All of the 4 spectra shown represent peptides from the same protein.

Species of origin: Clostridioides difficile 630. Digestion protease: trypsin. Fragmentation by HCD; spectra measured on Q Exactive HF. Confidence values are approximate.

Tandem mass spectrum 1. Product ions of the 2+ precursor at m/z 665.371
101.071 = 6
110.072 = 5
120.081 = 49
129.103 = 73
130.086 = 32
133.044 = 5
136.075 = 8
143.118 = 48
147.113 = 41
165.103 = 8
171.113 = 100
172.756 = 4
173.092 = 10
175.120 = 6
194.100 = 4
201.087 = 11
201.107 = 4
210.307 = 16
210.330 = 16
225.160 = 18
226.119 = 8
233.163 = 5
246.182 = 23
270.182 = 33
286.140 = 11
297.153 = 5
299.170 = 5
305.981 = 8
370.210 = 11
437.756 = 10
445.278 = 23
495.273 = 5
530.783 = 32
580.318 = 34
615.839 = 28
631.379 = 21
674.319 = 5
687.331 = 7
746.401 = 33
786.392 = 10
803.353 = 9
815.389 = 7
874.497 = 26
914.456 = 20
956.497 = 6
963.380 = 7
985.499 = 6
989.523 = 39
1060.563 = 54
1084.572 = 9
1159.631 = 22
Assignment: VAVAN[Deamidated]KDSVAQVK [secure]
Explained peaks:
171.113 b2
129.103 y1-18
1060.563 y10
143.118 a2
147.113 y1
989.523 y9
580.318 y11^2
270.182 b3
746.401 y7
530.783 y10^2
130.086 y1-17
615.839 y12^2
874.497 y8
246.182 y2
445.278 y4
1159.631 y11
631.379 y6
286.140 int. VAN[Deamidated]
786.392 b8
437.756 y8^2
1084.572 b11
956.497 b10
101.071 imm Q
495.273 y9^2
299.170 int. VAQ

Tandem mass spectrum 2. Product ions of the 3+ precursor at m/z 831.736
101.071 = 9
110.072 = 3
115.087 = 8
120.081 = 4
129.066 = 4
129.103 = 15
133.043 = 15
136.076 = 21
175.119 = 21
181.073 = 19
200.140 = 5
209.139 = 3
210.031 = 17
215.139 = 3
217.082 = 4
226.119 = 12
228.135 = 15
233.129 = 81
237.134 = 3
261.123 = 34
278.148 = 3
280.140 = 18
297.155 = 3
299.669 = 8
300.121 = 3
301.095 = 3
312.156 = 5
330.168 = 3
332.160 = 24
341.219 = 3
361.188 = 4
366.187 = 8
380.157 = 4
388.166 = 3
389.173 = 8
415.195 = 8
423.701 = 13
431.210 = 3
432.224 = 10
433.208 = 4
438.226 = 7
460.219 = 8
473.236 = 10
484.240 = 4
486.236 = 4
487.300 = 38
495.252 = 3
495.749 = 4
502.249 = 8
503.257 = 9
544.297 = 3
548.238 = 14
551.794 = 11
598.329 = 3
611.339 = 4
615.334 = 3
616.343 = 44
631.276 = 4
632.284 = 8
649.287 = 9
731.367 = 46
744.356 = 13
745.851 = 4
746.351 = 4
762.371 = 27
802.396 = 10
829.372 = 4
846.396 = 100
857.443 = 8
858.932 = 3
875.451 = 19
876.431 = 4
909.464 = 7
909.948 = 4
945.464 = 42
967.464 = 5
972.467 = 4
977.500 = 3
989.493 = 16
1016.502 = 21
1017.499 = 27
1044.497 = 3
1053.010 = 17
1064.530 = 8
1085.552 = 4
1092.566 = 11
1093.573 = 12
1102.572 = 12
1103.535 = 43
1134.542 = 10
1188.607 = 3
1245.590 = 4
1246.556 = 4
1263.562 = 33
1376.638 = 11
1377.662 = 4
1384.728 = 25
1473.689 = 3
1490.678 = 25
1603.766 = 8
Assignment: GAPYATDTLINLC[Carbamidomethyl]SAVN[Deamidated]DEPSKR [secure]
Explained peaks:
846.396 y7
233.129 int. PY-28
731.367 y6
616.343 y5
1103.535 y10
945.464 y8
487.300 y4
261.123 int. PY
1263.562 y11
1017.499 y18^2
1490.678 y13
332.160 int. APY
175.119 y1
1016.502 y9
136.076 imm Y
1053.010 y19^2
228.135 int. IN
133.043 imm C(cam)
548.238 int. PYATD
423.701 y7^2
226.119 b3
1376.638 y12
432.224 a5
1134.542 y20^2
802.396 y14^2
473.236 y8^2
649.287 int. PYATDT
101.071 a2
460.219 b5
366.187 y6^2
299.669 y5-18^2
1603.766 y14
632.284 y11^2
909.464 y16^2
200.140 int. IN-28
312.156 int. DTL-18
829.372 y7-17
746.351 y13^2 isotope
129.066 b2
745.851 y13^2
217.082 int. TD
433.208 int. PYAT
598.329 y5-18
1044.497 y19-17^2
215.139 int. TL
858.932 y15^2
330.168 int. DTL
388.166 int. NLC[Carbamidomethyl]
341.219 int. LIN

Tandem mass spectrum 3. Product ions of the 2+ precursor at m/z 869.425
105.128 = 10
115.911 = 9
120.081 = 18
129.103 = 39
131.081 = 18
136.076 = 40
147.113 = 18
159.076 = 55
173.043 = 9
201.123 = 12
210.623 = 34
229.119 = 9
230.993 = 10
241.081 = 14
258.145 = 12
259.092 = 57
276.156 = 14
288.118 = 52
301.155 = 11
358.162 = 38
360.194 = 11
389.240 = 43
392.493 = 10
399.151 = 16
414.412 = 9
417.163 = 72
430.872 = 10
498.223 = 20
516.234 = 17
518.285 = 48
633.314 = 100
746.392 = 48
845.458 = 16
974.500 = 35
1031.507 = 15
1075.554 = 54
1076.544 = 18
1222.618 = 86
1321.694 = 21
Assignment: SAEEVFTEVLN[Deamidated]EIEK [secure]
Explained peaks:
633.314 y5
1222.618 y10
417.163 b4
259.092 int. EE
159.076 b2
1075.554 y9
288.118 b3
746.392 y6
518.285 y4
389.240 y3
129.103 y1-18
358.162 int. EEV
974.500 y8
1321.694 y11
498.223 b5-18
147.113 y1
131.081 a2
120.081 imm F
516.234 b5
399.151 b4-18
845.458 y7
276.156 y2
241.081 int. EE-18
201.123 int. EV-28
258.145 y2-18
229.119 int. EV

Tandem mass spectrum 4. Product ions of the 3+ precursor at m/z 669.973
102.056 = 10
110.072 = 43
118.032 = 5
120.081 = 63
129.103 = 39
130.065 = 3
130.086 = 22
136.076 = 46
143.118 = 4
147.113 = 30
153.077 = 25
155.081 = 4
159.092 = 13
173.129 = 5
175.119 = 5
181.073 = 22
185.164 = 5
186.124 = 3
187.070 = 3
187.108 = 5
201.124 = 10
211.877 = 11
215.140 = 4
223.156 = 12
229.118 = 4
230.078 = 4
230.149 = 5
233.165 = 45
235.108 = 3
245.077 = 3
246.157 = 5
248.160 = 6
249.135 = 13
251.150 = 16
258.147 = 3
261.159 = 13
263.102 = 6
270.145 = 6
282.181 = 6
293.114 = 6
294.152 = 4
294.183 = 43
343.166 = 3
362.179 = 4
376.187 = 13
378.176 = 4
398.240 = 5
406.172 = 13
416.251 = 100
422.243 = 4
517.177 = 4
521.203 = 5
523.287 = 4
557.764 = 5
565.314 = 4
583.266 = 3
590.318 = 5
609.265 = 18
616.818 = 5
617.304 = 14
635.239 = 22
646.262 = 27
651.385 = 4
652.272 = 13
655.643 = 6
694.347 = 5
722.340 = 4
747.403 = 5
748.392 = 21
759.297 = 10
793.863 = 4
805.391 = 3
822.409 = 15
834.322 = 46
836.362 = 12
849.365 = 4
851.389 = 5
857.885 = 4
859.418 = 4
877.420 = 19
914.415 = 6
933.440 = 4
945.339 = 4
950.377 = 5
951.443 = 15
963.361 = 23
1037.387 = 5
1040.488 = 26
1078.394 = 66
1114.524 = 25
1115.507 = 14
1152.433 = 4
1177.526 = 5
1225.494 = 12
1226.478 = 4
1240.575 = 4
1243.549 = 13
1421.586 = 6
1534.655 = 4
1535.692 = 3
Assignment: [Carbamyl]-HLEDNIEYEQERDFK [probable]
Explained peaks:
120.081 imm F
136.076 imm Y
110.072 imm H
294.183 y2
129.103 y1-18
147.113 y1
153.077 a1
1114.524 y8
130.086 y1-17
635.239 b5-17
181.073 b1
822.409 y6
951.443 y7
652.272 b5
1243.549 y9
102.056 imm E
914.415 y14^2
694.347 y5
557.764 y8^2
857.885 b13^2
849.365 b13-17^2
565.314 y4
933.440 y7-18
294.152 b2
805.391 y6-17

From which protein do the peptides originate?
Aspartokinase (dapG, Q18BI5).

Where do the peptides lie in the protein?
GAPYATDTLINLCSAVNDEPSKR (49-71), HLEDNIEYEQERDFK (254-268), VAVANKDSVAQVK (269-281), SAEEVFTEVLNEIEK (284-298).

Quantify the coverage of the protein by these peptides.
That is 66 of 407 residues, so 16%.